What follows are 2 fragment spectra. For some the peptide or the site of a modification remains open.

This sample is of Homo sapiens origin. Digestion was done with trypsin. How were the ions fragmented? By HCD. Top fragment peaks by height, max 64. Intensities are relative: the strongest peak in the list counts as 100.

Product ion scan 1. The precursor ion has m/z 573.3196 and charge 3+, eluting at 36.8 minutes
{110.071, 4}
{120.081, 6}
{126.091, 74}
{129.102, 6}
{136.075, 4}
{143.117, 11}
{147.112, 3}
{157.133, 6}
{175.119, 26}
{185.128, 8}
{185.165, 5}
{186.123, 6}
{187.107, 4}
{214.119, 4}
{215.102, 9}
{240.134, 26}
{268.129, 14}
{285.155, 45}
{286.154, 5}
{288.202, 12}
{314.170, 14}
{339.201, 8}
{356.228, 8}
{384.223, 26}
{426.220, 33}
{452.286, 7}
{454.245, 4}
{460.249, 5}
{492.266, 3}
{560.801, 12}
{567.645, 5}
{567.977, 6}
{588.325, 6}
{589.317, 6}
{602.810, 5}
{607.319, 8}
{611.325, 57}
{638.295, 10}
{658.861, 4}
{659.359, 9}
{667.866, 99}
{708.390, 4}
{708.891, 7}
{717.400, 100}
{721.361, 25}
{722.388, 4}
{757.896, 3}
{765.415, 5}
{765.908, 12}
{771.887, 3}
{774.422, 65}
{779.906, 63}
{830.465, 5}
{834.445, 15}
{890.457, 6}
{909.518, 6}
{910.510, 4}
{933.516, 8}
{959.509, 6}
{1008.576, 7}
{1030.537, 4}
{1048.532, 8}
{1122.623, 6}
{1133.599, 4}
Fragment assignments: 717.400 y12(2+); 667.866 y11(2+); 774.422 y13(2+); 611.325 y10(2+); 285.155 b2; 426.220 y3; 175.119 y1; 384.223 b3; 268.129 b2-17; 765.908 y13-17(2+); 560.801 y9(2+); 143.117 a1; 638.295 y5; 659.359 y11-17(2+); 356.228 a3; 708.891 y12-17(2+); 567.977 parent-17(3+) isotope; 186.123 int(NV-28); 890.457 y7-17; 602.810 y10-17(2+); 765.415 y13-18(2+); 567.645 parent-17(3+); 214.119 int(NV); 708.390 y12-18(2+); 658.861 y11-18(2+); 454.245 y7(2+); 110.071 imm H
Top candidate: (ac)-KNVLTNVLRPDNHR
Estimated probability: 0.70
Could also be: K(ac)NVLTNVLRPDNHR, probability 0.30
The peaks do not settle the modification site.

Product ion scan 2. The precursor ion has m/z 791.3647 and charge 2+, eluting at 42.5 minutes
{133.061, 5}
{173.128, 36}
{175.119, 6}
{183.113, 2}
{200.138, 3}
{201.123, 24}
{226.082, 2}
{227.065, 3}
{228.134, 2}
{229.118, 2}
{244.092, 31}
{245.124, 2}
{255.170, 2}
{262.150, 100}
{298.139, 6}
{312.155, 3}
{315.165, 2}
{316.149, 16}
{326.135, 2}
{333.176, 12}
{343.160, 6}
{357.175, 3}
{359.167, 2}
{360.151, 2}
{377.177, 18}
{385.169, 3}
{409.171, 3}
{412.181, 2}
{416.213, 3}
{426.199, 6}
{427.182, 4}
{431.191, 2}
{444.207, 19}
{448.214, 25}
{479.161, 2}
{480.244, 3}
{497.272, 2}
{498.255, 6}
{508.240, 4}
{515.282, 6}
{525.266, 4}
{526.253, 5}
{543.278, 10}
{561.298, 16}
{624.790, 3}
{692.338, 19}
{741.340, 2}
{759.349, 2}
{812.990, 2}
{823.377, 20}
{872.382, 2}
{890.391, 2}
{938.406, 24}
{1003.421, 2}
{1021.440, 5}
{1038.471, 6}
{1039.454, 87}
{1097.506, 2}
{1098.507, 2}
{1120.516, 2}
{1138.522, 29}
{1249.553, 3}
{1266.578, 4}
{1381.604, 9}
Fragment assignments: 262.150 y2; 1039.454 y9; 173.128 a2; 244.092 int(DQ); 1138.522 y10; 448.214 y4; 201.123 b2; 938.406 y8; 823.377 y7; 692.338 y6; 444.207 b4; 377.177 y3; 561.298 y5; 316.149 b3; 543.278 b5; 1381.604 y12; 298.139 b3-18; 515.282 a5; 426.199 b4-18; 175.119 y1; 343.160 int(DQV); 526.253 b5-17; 1021.440 b9; 1266.578 y11; 427.182 b4-17; 525.266 b5-18; 200.138 int(QV-28); 624.790 y11-18(2+); 1249.553 y11-17; 357.175 int(LDQ); 416.213 a4; 890.391 b8; 872.382 b8-18; 359.167 y3-18; 741.340 b7-18; 431.191 y4-17; 1003.421 b9-18; 183.113 b2-18; 228.134 int(QV); 360.151 y3-17; 1120.516 y10-18; 229.118 int(LD); 759.349 b7; 479.161 int(TDMM); 245.124 y2-17
Top candidate: SLDQVTDMMIAN(deam)SR
Estimated probability: 0.99
Could also be: -